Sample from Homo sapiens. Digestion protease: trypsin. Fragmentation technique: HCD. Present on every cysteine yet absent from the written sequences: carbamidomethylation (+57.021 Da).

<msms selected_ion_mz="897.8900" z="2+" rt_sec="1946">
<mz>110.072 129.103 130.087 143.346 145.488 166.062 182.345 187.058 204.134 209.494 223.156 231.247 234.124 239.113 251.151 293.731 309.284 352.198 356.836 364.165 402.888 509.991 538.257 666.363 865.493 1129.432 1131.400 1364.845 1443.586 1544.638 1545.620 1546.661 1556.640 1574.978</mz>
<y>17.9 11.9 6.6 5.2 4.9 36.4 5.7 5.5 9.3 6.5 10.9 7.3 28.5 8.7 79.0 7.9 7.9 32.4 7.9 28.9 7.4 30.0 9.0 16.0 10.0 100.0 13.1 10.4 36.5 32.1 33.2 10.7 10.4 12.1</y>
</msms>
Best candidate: IHTGEKPYECSECGK [0.85]; else none of these [0.15]
Modifications: only the fixed ones
Elemental formula: C74H115N21O27S2
Mass error: -3.2 ppm
Matched intensity: 60%
Backbone bonds with an ion: 6 of 14
Order taken from the database: I1-H2, G4-E5, P7-E12, G14-K15
Ions assigned: [(1129.432, "y9"), (251.151, "b2"), (1443.586, "y12"), (352.198, "b3"), (1544.638, "y13"), (364.165, "y3"), (110.072, "immonium H"), (666.363, "b6"), (129.103, "y1-H2O"), (223.156, "a2"), (204.134, "y2"), (538.257, "b5"), (239.113, "int HT"), (130.087, "y1-NH3")]